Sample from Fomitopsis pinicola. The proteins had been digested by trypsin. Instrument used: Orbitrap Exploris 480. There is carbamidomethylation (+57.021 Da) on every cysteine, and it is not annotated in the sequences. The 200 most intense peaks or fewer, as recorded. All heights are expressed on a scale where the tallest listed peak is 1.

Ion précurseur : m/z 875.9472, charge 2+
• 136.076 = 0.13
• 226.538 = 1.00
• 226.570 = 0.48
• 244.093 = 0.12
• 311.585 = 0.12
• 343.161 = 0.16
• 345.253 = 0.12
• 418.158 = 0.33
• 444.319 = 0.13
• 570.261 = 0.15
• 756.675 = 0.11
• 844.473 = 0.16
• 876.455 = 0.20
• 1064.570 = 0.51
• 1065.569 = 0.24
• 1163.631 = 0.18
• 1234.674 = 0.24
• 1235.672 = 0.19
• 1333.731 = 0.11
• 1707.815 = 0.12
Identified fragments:
m/z 136.076: imm Y
m/z 244.093: NE internal
m/z 343.161: NEV internal
m/z 345.253: y3
m/z 418.158: b4
m/z 444.319: y4
m/z 570.261: b6-H2O
m/z 844.473: y8
m/z 1064.570: y10
m/z 1065.569: y10 isotope
m/z 1163.631: y11
m/z 1234.674: y12
m/z 1235.672: y12 isotope
m/z 1333.731: y13
Peptide call: SSNEVAVGYDEGVVVVK - fairly confident
PTMs: none
Formula: C76H123N19O28
Source protein: Coatomer subunit beta' (FOMPIDRAFT_159804, S8FRH1)
Position in protein: 280-296
Measured neutral mass: 1749.880 Da